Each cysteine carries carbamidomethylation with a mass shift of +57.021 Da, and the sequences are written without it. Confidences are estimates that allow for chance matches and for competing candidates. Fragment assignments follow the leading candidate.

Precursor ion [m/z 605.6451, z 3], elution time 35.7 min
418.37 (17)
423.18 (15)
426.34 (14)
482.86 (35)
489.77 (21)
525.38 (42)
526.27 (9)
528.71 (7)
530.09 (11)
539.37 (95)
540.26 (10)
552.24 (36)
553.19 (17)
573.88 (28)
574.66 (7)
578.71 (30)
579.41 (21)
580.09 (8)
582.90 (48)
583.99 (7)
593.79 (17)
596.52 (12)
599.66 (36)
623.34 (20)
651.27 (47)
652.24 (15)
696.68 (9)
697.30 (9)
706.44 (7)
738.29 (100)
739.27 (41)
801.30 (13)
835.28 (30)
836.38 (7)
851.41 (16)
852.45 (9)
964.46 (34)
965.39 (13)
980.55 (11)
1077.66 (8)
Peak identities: y3 +FEK at 423.18 | y4 +E at 552.24 | y5 +V at 651.27 | y6 +S at 738.29 | y7 +L at 851.41 | y7++ at 426.34 | y8 +E at 980.55 | y13++ at 801.30 | b6 at 706.44 | b7++ +E at 418.37 | b8 +E at 964.46 | b8++ at 482.86 | b9 +L at 1077.66 | b9++ at 539.37 | b10++ +S at 582.90 | b12++ +VE at 696.68 | b10-H2O++ at 573.88 | b11-H2O++ at 623.34 | b7 or b14++ at 835.28 | precursor-H2O+++ at 599.66 | y4 iso1 at 553.19 | y5 iso1 at 652.24 | y6 iso1 at 739.27 | y7 iso1 at 852.45 | b8 iso1 at 965.39
Peptide matches:
1. VDIHQLEELSVEFEK: 0.99
Mods: none
Chemical formula: C81H127N19O28
Monoisotopic mass: 1813.9098 Da
Explained intensity: 77%
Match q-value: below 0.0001
Organism: Eubacterium limosum
Observed mass: 1813.913 Da

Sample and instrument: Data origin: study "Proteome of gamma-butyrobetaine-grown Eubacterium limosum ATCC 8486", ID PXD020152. The origin of the sample is Eubacterium limosum. Peptides were produced with trypsin as the protease. Spectra from Orbitrap Fusion. Fragments were measured at unit resolution, so match them within 0.5 m/z.